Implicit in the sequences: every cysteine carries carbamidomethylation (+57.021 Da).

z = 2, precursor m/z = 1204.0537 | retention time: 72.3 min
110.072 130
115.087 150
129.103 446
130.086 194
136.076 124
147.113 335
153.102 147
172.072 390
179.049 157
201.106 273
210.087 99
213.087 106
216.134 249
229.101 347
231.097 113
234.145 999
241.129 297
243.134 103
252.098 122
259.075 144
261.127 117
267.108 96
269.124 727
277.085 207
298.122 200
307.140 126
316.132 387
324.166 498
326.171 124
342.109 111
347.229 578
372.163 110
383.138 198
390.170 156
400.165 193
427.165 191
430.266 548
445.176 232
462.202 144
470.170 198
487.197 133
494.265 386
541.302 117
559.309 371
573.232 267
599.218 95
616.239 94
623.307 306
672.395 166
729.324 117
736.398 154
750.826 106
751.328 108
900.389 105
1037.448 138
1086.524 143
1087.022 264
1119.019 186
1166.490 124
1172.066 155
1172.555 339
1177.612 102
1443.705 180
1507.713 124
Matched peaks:
y1 +K	147.113
y2 +S	234.145
y3 +L	347.229
y4 +M(+15.99)	494.265
y5 +E	623.307
y6 +I	736.398
y12	1507.713
b2 +GN	172.072
b3 +P	269.124
b4 +M	400.165
b5 +S	487.197
b6 +E	616.239
b9 +QGV	900.389
b10 +H	1037.448
b11 +E	1166.490
y1-H2O	129.103
y1-NH3	130.086
y2-H2O	216.134
y4-CH4SO	430.266
y5-CH4SO	559.309
y6-CH4SO	672.395
y10-CH4SO	1177.612
y12-CH4SO	1443.705
b3-NH3	252.098
b4-NH3	383.138
b5-NH3	470.170
b6-NH3	599.218
a3	241.129
int. PM-CO	201.106
int. TE-H2O	213.087
int. PM	229.101
int. TE	231.097
int. EI	243.134
int. EM(+15.99)-H2O	259.075
int. M(+15.99)L	261.127
int. HE	267.108
int. EM(+15.99)	277.085
int. PMS-H2O	298.122
int. PMS	316.132
int. IEM(+15.99)	390.170
int. PMSE	445.176
int. PMSEQ	573.232
H immonium	110.072
Proposed sequence: GNPMSEQGVHEFQTEIEM(+15.99)LSK
ID confidence: near certain, 99%
Competing matches: nothing close
Chemical formula: C101H159N27O37S2
Error: +4.0 ppm
Bonds covered: 14 of 20
Measured neutral mass: 2406.093 Da
Residues whose order the peaks leave open: G1-N2, Q7-V9, F12-E15

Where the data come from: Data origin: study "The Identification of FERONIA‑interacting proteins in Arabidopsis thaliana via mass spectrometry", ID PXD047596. Sample organism: Arabidopsis thaliana. Proteins were digested with trypsin. Fragmentation was carried out by HCD, with Q Exactive HF-X as the instrument.